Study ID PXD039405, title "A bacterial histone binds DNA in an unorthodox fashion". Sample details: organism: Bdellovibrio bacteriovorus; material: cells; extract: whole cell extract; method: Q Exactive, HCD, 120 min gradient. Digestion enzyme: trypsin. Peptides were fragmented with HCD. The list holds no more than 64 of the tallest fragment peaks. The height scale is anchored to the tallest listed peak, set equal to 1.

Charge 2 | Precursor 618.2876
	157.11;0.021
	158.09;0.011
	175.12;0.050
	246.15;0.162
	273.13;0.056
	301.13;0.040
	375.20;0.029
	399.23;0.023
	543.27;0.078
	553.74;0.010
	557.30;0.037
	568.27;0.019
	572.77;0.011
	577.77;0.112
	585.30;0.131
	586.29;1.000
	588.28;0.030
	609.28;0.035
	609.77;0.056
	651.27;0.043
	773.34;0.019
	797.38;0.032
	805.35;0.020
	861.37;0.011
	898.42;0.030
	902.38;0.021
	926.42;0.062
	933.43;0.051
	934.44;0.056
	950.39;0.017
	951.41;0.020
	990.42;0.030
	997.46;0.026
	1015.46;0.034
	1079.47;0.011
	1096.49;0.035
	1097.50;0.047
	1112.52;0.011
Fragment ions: 175.12: y1, 246.15: y2, 375.20: y3, 651.27: y5, 1079.47: y9, 399.23: b3, 585.30: b5, 861.37: b7, 990.42: b8, 157.11: y1-18, 158.09: y1-17, 773.34: y7-64, 902.38: y8-64, 1015.46: y9-64, 568.27: b5-17, 797.38: b7-64, 926.42: b8-64, 997.46: b9-64, 557.30: a5, 586.29: p-64^2+, 609.28: p-18^2+, 609.77: p-17^2+
Ranking: {"RIEADM(ox)EEAR": 0.99}
Share of listed intensity explained: 75%; Cleavages seen: 6 of 9; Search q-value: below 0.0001; Measured neutral mass: 1234.561 Da; Order not shown by the fragments: I2-E3, A4-D5, M6-E7